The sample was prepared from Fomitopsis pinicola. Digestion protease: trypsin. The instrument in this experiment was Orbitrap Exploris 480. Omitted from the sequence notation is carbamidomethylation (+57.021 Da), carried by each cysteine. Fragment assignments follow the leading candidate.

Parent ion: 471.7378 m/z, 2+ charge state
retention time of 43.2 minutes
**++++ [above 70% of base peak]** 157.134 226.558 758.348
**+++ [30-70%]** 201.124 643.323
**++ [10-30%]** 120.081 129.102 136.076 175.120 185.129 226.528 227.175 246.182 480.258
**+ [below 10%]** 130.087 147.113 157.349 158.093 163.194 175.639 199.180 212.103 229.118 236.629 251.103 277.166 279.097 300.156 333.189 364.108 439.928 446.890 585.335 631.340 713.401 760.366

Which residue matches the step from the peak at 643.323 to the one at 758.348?
Spacing 115.025 -> aspartate (D), residue mass 115.027.

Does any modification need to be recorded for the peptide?
None.

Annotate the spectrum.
[(175.120, "y1 +R"), (333.189, "y3 +TG"), (480.258, "y4 +F"), (643.323, "y5 +Y"), (758.348, "y6 +D"), (185.129, "b2 +AI"), (300.156, "b3 +D"), (158.093, "y1-NH3"), (157.134, "a2"), (201.124, "int(ID-CO)"), (229.118, "int(ID)"), (251.103, "int(DY-CO)"), (279.097, "int(DY)"), (120.081, "Imm-F"), (136.076, "Imm-Y")]

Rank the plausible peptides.
AIDYFTGR (0.99)